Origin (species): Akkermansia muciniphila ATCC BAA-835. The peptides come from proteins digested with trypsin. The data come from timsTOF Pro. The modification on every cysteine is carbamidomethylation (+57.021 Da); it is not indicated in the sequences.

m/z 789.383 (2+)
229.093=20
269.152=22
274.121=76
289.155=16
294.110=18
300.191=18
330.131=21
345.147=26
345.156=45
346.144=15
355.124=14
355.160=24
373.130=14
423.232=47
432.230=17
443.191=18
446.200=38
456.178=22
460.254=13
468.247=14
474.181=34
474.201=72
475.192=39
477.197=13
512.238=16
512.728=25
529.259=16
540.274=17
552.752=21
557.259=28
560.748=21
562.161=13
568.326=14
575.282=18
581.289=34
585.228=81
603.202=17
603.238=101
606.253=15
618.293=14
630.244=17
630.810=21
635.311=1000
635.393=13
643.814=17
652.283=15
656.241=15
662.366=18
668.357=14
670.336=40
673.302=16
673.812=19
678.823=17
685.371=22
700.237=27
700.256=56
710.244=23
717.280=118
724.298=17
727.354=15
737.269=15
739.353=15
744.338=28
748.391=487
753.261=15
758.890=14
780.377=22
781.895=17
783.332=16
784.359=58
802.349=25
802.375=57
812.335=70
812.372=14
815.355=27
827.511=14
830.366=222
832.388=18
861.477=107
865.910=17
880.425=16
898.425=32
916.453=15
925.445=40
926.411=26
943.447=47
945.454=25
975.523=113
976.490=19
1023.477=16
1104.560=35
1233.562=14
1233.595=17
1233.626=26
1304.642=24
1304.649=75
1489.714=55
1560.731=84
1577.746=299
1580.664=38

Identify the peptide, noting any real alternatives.
SWAEENILPDTFR
Certainty: confident

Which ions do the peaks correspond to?
423.232 is y3+; 635.311 is y5+; 748.391 is y6+; 861.477 is y7+; 975.523 is y8+; 1104.560 is y9+; 1304.649 is y11+; 274.121 is b2+; 345.156 is b3+; 474.201 is b4+; 603.238 is b5+; 717.280 is b6+; 830.366 is b7+; 943.447 is b8+; 618.293 is y5-NH3+; 643.814 is y11-H2O++; 585.228 is b5-H2O+; 700.256 is b6-NH3+; 925.445 is b8-H2O+; 926.411 is b8-NH3+; 1023.477 is b9-NH3+; 446.200 is a4+; 780.377 is precursor-H2O++; 1577.746 is precursor+; 330.131 is internal AEE

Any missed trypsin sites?
None.

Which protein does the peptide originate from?
AsmA-like C-terminal domain-containing protein (Amuc_1323, B2UKM4), residues 147 to 159.